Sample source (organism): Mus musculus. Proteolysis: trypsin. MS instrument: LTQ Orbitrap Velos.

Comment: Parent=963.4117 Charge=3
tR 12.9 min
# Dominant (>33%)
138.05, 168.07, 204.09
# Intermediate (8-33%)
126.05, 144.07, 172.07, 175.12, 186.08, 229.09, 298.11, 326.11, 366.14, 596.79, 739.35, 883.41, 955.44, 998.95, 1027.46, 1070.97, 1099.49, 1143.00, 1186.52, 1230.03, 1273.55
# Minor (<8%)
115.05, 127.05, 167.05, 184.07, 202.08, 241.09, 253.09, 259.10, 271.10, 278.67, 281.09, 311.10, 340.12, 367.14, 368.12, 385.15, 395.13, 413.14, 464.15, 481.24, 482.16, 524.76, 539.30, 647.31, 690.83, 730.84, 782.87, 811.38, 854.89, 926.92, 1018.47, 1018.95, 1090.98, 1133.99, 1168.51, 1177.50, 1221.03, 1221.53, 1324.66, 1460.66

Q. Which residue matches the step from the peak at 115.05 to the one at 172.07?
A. Subtraction gives 57.02, which matches the residue mass of glycine (G) (57.02).

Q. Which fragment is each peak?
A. 175.12 [y(1)] | 278.67 [y(5)^2] | 481.24 [y(10)^2] | 524.76 [y(11)^2] | 596.79 [y(13)^2] | 647.31 [y(14)^2] | 690.83 [y(15)^2] | 739.35 [y(16)^2] | 782.87 [y(17)^2] | 811.38 [y(18)^2] | 854.89 [y(19)^2] | 883.41 [y(20)^2] | 926.92 [y(21)^2] | 955.44 [y(22)^2] | 998.95 [y(23)^2] | 1027.46 [y(24)^2] | 1070.97 [y(25)^2] | 1099.49 [y(26)^2] | 1143.00 [y(27)^2] | 1186.52 [y(28)^2] | 1230.03 [y(29)^2] | 1273.55 [y(30)^2] | 115.05 [b(2)] | 172.07 [b(3)] | 229.09 [b(4)] | 539.30 [y(5)-NH3] | 1460.66 [y(16)-NH3] | 730.84 [y(16)-NH3^2] | 1018.47 [y(24)-H2O^2] | 1018.95 [y(24)-NH3^2] | 1090.98 [y(26)-NH3^2] | 1133.99 [y(27)-H2O^2] | 1177.50 [y(28)-H2O^2] | 1221.03 [y(29)-H2O^2] | 1221.53 [y(29)-NH3^2] | 326.11 [b(5)-NH3] | 413.14 [b(6)-NH3] | 184.07 [int. NS-H2O] | 202.08 [int. NS] | 241.09 [int. GNS-H2O] | 259.10 [int. GNS]

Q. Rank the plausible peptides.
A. GGGGNSSSSGSGSGSGSGSPSTGSSGSSSSPGARR
Confidence in the match: secure, 99%

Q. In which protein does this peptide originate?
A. Aspartyl/asparaginyl beta-hydroxylase (Asph, Q8BSY0), residues 9 to 43.

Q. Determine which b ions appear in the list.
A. b2, b3 and b4.